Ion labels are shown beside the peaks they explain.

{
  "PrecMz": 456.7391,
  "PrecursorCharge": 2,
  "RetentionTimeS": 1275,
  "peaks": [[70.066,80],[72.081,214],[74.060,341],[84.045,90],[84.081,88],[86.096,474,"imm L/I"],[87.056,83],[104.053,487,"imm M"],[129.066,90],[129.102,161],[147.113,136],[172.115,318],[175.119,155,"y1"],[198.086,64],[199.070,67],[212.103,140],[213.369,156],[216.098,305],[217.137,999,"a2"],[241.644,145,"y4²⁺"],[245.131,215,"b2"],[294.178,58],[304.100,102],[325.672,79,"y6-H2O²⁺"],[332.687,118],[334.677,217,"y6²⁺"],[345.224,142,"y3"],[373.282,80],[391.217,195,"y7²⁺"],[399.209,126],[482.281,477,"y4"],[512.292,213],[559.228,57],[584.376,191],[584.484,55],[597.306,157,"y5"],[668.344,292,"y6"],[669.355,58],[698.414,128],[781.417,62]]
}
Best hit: MLADHGIR, 99%
Mods: none
Calculated mass: 911.4647 Da
Intensity explained: 53%
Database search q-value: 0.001
Precursor neutral mass: 911.464 Da

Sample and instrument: Biological source: Maribacter sp. MAR_2009_72. Recorded for this sample: strain: MAR_2009_72 (DSM 29384); material: cells; medium: HaHa_100V with 0.3 g/L casamino acids; treatment: galactose; dose: 2 g/L; time: harvest at OD600 0.25. The peptides result from digestion with trypsin. The measurements used Q Exactive HF as the mass spectrometer and HCD for fragmentation.